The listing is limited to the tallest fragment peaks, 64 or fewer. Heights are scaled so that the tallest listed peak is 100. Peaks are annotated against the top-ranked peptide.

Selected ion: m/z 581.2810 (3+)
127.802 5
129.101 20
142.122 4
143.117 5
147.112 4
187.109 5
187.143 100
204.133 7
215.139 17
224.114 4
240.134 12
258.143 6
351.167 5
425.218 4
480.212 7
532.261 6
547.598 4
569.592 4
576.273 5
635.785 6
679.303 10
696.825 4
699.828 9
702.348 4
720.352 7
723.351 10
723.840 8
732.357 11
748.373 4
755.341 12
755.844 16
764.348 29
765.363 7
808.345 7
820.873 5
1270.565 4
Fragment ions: 129.101 y1-H2O | 147.112 y1 | 187.109 y2-NH3 | 187.143 a2 | 204.133 y2 | 215.139 b2 | 240.134 internal EK-H2O | 258.143 internal EK | 351.167 y3 | 480.212 y4 | 532.261 b8²⁺ | 547.598 y13³⁺ | 635.785 y10²⁺ | 679.303 y6 | 699.828 y11²⁺ | 755.341 y12-H2O²⁺ | 755.844 y12-H2O²⁺ M+1 | 764.348 y12²⁺ | 808.345 y7 | 1270.565 y10
Possible identities:
1. TIEKFEK[+58.0055]EAQEM[+15.9949]GK: medium, 75%
2. something else: very low, 25%
Precursor neutral mass: 1740.821 Da

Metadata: The sample analysed here came from Caenorhabditis elegans. Sample conditions: material: embryos; treatment: heat stress (26 °C); extract: GFP-Trap immunoprecipitation. The protease used was trypsin. Data were collected with HCD fragmentation on Orbitrap Exploris 480.